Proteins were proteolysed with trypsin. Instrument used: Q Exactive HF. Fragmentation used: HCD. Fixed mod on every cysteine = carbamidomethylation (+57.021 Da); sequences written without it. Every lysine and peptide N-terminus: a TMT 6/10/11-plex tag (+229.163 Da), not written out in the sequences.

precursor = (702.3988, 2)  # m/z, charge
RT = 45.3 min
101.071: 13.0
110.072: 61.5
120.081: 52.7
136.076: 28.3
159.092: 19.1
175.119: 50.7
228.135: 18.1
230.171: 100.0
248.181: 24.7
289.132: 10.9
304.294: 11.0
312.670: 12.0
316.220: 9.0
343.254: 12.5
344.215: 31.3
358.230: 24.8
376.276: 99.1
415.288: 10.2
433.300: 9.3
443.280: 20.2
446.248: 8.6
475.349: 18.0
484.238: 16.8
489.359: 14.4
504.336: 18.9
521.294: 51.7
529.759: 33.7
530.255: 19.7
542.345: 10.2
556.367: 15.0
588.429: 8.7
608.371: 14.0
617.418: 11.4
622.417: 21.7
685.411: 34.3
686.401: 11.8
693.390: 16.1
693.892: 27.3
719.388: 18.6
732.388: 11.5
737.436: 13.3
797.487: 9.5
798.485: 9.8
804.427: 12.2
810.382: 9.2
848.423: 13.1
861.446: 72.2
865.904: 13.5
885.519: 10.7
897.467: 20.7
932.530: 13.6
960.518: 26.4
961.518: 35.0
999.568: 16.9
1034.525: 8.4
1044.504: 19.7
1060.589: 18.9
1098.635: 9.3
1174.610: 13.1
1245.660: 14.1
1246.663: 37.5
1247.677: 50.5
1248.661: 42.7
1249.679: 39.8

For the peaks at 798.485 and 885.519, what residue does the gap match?
The step is 87.034; serine (S) has residue mass 87.032 and matches it.

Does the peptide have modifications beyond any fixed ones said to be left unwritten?
No, nothing to report.

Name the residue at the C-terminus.
R, that is, arginine.

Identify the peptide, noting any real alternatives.
NVLELSNVMR (confidence 0.99)

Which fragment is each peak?
175.119 y1, 719.388 y6, 848.423 y7, 961.518 y8, 1060.589 y9, 344.215 b1, 443.280 b2, 556.367 b3, 685.411 b4, 798.485 b5, 885.519 b6, 999.568 b7, 1098.635 b8, 289.132 y2-NH3, 316.220 a1, 415.288 a2, 693.390 precursor-H2O++, 693.892 precursor-NH3++, 230.171 whole tag

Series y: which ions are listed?
y1, y6, y7, y8 and y9.

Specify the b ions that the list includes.
b1, b2, b3, b4, b5, b6, b7 and b8.